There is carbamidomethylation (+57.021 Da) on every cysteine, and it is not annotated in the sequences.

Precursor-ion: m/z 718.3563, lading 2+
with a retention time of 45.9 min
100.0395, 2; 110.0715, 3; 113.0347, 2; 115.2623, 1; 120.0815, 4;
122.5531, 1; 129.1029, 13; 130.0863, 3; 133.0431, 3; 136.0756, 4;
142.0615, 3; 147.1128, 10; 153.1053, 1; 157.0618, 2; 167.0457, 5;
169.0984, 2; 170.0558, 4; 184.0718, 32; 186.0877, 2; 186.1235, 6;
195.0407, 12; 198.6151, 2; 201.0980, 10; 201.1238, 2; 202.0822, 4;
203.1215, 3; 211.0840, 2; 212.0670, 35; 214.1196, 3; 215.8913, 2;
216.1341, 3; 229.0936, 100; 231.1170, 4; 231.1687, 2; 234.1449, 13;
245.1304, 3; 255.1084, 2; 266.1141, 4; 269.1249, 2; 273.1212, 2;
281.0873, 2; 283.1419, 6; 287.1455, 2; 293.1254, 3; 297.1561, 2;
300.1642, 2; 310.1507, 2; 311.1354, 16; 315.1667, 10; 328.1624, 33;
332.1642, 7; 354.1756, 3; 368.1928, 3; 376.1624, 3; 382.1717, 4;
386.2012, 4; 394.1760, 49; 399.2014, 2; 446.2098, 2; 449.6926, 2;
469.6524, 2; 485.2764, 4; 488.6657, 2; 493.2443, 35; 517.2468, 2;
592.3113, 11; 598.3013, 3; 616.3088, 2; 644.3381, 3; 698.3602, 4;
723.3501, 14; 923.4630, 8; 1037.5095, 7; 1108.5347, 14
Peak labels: 129.1029 (y1-H2O); 130.0863 (y1-NH3); 133.0431 (Imm-C(cam)); 147.1128 (y1); 184.0718 (internal NS-H2O); 186.0877 (internal AN); 186.1235 (internal NV-CO); 201.0980 (a2); 201.1238 (internal SL); 202.0822 (internal NS); 203.1215 (internal MV-CO); 211.0840 (b2-H2O); 212.0670 (b2-NH3); 214.1196 (internal NV); 216.1341 (y2-H2O); 229.0936 (b2); 231.1170 (internal MV); 234.1449 (y2); 245.1304 (internal LM); 255.1084 (internal ANS-H2O); 273.1212 (internal ANS); 297.1561 (internal NSL-H2O); 300.1642 (a3); 310.1507 (b3-H2O); 311.1354 (b3-NH3); 315.1667 (internal NSL); 328.1624 (b3); 332.1642 (internal SLM); 376.1624 (y3-H2O); 382.1717 (b4-NH3); 386.2012 (internal ANSL); 394.1760 (y3); 399.2014 (b4); 446.2098 (internal NSLM); 493.2443 (y4); 592.3113 (y5); 723.3501 (y6); 923.4630 (y8); 1037.5095 (y9); 1108.5347 (y10)
Call: NNVANSLMVVCSK [99%]
Modifications: only the fixed ones
Elemental formula: C58H102N18O20S2
Calculated mass: 1434.6959 Da
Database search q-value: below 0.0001
Precursor neutral mass: 1434.698 Da
Order taken from the database: S6-L7

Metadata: Sample details: material: cell pellet. Proteolytic enzyme: trypsin. Recorded on Q Exactive.